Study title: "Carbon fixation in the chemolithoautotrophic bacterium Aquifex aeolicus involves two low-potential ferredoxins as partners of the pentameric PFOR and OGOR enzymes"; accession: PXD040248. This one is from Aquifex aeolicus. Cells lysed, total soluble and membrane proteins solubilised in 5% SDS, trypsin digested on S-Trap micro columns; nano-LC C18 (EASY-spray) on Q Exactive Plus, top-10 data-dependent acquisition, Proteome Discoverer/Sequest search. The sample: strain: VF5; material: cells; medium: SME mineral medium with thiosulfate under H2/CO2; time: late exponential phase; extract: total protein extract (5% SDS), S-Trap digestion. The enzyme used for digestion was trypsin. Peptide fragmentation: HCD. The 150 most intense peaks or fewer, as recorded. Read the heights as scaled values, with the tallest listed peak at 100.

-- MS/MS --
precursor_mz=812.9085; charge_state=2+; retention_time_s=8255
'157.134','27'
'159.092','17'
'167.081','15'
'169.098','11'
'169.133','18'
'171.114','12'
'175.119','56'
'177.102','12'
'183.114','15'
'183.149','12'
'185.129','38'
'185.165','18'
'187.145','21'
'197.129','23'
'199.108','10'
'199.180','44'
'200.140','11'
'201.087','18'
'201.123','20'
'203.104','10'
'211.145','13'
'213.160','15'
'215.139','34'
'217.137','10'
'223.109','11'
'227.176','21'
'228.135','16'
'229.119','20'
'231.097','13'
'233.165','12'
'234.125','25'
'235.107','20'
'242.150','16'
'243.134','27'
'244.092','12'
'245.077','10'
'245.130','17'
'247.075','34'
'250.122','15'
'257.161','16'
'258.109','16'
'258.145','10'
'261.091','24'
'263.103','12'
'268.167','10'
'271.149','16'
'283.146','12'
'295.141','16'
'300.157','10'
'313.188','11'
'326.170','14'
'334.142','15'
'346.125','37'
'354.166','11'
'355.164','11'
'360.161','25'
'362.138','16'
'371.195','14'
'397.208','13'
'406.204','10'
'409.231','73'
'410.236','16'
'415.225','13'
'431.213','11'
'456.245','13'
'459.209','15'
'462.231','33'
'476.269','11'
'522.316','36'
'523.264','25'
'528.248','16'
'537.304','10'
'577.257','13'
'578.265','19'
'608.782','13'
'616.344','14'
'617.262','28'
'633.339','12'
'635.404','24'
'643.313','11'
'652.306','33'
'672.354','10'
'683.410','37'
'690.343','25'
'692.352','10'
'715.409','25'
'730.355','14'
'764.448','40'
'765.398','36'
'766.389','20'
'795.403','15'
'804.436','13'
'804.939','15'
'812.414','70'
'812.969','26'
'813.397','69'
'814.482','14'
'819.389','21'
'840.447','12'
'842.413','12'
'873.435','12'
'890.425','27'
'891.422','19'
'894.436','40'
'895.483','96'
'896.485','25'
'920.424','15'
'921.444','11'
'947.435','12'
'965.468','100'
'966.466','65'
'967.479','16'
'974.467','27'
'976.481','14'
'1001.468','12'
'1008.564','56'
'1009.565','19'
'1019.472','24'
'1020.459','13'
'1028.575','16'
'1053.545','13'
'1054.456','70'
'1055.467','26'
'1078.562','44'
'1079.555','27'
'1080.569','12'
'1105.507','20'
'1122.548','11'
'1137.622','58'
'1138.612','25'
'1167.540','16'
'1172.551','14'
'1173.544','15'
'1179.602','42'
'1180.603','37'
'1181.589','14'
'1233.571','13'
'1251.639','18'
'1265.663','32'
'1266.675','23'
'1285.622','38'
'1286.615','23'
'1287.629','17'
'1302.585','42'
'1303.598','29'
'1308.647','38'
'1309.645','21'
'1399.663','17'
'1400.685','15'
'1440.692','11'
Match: MDIQEIMEILPHR
Est. probability: 90%
Could also be: none
Theoretical neutral mass: 1623.8113 Da | Share of listed intensity explained: 20% | Backbone bonds with an ion: 10 of 12
Peaks accounted for: y(7) (895.483) | y(3) (409.231) | y(9) (1137.622) | y(8) (1008.564) | y(1) (175.119) | y(6) (764.448) | y(4) (522.316) | b(2) (247.075) | y(10) (1265.663) | b(5) (617.262) | y(7)+i (896.485) | b(3) (360.161) | y(5) (635.404) | y(10)+i (1266.675) | y(8)+i (1009.565) | y(3)+i (410.236) | b(6) (730.355) | int(IQE) (371.195) | y(10)^2 (633.339)
Apparently also in the isolation window: ALMETIAELESFNR, 2+, precursor 812.41. Ions: b(2) (185.129) | y(4) (523.264) | y(5) (652.306) | y(7) (894.436) | y(8) (965.468) | y(9) (1078.562) | y(10) (1179.602) | y(11) (1308.647)